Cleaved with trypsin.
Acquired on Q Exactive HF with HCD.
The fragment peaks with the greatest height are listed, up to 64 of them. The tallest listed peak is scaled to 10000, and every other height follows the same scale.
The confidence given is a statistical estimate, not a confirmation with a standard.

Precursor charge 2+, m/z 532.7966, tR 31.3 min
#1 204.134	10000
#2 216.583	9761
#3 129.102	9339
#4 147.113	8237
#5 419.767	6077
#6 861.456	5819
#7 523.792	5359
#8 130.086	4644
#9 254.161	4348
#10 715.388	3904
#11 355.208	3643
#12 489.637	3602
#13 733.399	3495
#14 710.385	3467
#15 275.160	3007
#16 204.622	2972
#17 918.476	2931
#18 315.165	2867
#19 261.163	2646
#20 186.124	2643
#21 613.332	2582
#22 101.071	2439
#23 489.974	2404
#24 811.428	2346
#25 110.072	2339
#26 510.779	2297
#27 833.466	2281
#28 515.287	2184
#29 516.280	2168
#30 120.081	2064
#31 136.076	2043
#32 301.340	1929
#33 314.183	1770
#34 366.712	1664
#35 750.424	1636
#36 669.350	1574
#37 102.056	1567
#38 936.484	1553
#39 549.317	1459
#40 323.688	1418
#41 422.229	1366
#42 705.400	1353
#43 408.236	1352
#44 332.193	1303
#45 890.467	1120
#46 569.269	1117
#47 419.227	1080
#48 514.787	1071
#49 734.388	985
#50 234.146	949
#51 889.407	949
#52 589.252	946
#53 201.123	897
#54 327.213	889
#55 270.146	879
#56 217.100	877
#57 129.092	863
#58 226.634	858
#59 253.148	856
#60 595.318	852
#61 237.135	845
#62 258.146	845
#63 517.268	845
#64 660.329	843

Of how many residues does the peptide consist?
10 residues in total.

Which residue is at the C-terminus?
K (lysine).

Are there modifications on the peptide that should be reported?
None.

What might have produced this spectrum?
  PRTPPPSQGK [99%]

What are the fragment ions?
y2	204.134
y1-H2O	129.102
y1	147.113
b8	861.456
precursor-H2O²⁺	523.792
y1-NH3	130.086
b2	254.161
b7-H2O	715.388
b3	355.208
b7	733.399
y7	710.385
b5²⁺	275.160
b9	918.476
y3-NH3	315.165
y2-H2O	186.124
y6	613.332
immonium Q	101.071
y8	811.428
a8	833.466
y5	516.280
y3-H2O	314.183
b5	549.317
b6²⁺	323.688
b8-H2O²⁺	422.229
a7	705.400
y3	332.193
y4	419.227
a3	327.213
y6-H2O	595.318
b2-NH3	237.135

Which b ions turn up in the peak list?
b2, b3, b5, b6, b7, b8 and b9.

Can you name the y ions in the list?
y1, y2, y3, y4, y5, y6, y7 and y8.